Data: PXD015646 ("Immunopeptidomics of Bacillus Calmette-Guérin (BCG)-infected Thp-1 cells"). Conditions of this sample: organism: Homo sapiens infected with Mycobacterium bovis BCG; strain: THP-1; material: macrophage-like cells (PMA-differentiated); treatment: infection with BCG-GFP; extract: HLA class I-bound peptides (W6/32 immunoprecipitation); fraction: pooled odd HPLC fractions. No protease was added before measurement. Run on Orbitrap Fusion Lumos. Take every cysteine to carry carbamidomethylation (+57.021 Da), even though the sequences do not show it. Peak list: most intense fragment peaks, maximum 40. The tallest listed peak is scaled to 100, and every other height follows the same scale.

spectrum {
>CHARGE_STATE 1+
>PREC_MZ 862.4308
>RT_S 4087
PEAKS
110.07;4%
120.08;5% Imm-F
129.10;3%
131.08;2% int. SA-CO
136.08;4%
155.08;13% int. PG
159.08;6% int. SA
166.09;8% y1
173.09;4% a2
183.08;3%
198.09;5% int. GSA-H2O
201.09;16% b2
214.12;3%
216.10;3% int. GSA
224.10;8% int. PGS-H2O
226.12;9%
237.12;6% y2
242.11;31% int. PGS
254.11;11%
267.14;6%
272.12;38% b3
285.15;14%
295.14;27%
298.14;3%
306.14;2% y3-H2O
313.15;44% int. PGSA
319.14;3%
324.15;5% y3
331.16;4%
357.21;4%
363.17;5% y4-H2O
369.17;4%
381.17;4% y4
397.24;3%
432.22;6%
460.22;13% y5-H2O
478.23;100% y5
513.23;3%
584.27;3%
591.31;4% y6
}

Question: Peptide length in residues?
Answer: Number of residues: 9.

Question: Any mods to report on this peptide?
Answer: No.

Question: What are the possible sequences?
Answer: EAALPGSAF, probability 0.99

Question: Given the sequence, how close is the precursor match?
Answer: Taking 862.4305 as the calculated m/z, the error equals +0.3 ppm.